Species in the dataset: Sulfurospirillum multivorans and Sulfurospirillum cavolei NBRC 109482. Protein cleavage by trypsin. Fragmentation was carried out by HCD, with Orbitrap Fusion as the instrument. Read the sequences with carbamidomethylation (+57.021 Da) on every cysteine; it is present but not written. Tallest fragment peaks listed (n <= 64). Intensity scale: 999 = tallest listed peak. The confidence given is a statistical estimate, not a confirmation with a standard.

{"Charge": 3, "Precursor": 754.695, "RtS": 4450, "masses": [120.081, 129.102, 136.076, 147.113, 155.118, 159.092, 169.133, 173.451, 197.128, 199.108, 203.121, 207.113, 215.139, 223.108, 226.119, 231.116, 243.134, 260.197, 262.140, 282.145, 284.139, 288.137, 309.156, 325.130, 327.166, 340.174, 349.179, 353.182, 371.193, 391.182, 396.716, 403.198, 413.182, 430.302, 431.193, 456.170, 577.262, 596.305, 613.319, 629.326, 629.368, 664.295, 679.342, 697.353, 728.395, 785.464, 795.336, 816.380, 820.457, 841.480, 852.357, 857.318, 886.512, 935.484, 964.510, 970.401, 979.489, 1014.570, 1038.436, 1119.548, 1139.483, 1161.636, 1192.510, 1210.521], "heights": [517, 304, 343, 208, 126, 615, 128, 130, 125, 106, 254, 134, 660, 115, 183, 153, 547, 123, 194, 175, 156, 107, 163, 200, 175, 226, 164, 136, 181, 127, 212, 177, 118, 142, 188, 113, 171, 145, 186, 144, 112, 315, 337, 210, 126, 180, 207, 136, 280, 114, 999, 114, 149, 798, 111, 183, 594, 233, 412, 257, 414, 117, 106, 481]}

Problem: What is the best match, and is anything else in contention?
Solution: LEPTTAPQTIATWGMSWEDK
Conf.: 0.99
Close rivals: none close

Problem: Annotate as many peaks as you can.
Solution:
m/z 129.10: y1-H2O
m/z 147.11: y1
m/z 159.09: Imm-W
m/z 215.14: a2
m/z 243.13: b2
m/z 262.14: y2
m/z 309.16: int(PQT-H2O)
m/z 327.17: int(PQT)
m/z 371.19: int(PTTA)
m/z 391.18: y3
m/z 577.26: y4
m/z 596.31: int(PTTAPQ)
m/z 613.32: b6
m/z 664.30: y5
m/z 795.34: y6
m/z 816.38: y14-H2O++
m/z 852.36: y7
m/z 1038.44: y8
m/z 1139.48: y9
m/z 1192.51: y10-H2O
m/z 1210.52: y10

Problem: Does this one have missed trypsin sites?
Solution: Zero missed sites.

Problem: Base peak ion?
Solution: m/z 852.357 is y7: the last 7 residues (GMSWEDK), charge 1+.

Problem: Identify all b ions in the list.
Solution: b2 and b6.